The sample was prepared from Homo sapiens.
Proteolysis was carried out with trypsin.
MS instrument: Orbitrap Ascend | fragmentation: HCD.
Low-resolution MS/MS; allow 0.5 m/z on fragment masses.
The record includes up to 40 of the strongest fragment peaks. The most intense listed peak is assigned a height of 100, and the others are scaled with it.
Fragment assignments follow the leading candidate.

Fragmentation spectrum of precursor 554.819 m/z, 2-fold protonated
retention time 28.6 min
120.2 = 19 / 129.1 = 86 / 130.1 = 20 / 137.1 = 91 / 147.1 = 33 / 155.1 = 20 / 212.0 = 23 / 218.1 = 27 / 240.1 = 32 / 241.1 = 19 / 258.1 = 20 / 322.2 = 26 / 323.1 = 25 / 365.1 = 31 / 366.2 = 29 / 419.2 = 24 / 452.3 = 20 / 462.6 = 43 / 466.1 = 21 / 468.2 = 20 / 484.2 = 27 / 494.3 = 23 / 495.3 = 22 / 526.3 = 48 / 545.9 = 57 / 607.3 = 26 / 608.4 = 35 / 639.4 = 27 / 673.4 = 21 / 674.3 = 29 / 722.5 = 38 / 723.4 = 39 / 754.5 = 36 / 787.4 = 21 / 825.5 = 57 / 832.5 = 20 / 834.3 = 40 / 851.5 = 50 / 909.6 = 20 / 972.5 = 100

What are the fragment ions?
y1 (155.1), y5 (526.3), y6 (639.4), y7 (754.5), y8 (825.5), y9 (972.5), y1-18 (137.1), b4-18 or y4-17 (452.3), p-18^2 (545.9), imm F (120.2)

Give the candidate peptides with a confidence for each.
K[Label:13C(6)15N(2)]FADIGNTVK[Label:13C(6)15N(2)] - 0.99

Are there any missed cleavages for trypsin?
Missed sites: 0.

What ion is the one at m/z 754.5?
The ion y7 accounts for m/z 754.5: the last 7 residues (DIGNTVK), charge 1+.

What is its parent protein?
Uridine 5'-monophosphate synthase (UMPS, P11172), residues 314 to 323.

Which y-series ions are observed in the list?
y1, y5, y6, y7, y8 and y9.